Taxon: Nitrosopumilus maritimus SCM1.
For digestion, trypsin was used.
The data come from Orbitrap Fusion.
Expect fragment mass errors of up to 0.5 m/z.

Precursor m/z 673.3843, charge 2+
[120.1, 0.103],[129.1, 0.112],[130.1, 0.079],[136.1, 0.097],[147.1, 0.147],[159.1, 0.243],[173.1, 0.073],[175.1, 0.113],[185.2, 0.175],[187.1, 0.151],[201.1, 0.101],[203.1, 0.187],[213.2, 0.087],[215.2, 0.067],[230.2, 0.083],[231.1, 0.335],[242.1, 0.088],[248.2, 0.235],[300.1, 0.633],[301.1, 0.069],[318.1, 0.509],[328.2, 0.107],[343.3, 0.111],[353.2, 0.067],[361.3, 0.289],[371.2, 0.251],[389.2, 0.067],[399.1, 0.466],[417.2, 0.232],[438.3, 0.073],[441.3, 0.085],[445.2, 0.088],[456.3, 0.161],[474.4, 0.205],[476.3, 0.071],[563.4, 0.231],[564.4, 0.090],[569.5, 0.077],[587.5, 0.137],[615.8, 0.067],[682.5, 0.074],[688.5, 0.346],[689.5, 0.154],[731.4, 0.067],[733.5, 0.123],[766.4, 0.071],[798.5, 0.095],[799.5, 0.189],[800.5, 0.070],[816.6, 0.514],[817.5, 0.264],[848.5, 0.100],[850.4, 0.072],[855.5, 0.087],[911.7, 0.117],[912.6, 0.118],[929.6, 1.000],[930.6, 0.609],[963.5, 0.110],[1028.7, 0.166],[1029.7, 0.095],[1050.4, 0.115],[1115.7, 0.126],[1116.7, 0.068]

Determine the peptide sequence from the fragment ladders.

The 2+ precursor at m/z 673.3843 corresponds to a neutral mass of 1344.754 Da.

Reading the y ions from the C-terminus, with water plus a proton (19.018) as the start:
y1 147.1: +128.1 = K/Q
y2 248.2: +101.1 = T
y3 361.3: +113.1 = L/I
y4 474.4: +113.1 = L/I
y5 587.5: +113.1 = L/I
y6 688.5: +101.0 = T
y7 816.6: +128.1 = K/Q
y8 929.6: +113.0 = L/I
y9 1028.7: +99.1 = V
y10 1115.7: +87.0 = S
Remaining mass between the last y ion and MH+: 230.1 = perhaps D + D, or E + T, or M + V (order unknown)

Series: b; read from: N-terminus; start: a proton (1.007):
b2 231.1: +230.1 = perhaps D + D, or E + T, or M + V (order unknown)
b3 318.1: +87.0 = S
b4 417.2: +99.1 = V

From these steps alone: (230.1 Da)SVL(K/Q)TLLLT(K/Q). L stands for leucine or isoleucine, which have the same mass.

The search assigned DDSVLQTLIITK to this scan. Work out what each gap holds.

230.1: DD, 230.054 by calculation
The peptide's calculated mass is 1344.750 Da.

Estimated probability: 99%
Peaks accounted for: y1-H2O = 129.1; y1 = 147.1; a2 = 203.1; b2-H2O = 213.2; y2-H2O = 230.2; b2 = 231.1; y2 = 248.2; b3-H2O = 300.1; b3 = 318.1; y3-H2O = 343.3; y3 = 361.3; a4 = 389.2; b4-H2O = 399.1; b4 = 417.2; y4 = 474.4; y5-H2O = 569.5; y5 = 587.5; y11++ = 615.8; y6 = 688.5; y6 M+1 = 689.5; a7 = 731.4; y7-NH3 = 799.5; y7-NH3 M+1 = 800.5; y7 = 816.6; y7 M+1 = 817.5; b8-NH3 = 855.5; y8-H2O = 911.7; y8-NH3 = 912.6; y8 = 929.6; y8 M+1 = 930.6; y9 = 1028.7; y9 M+1 = 1029.7; y10 = 1115.7; y10 M+1 = 1116.7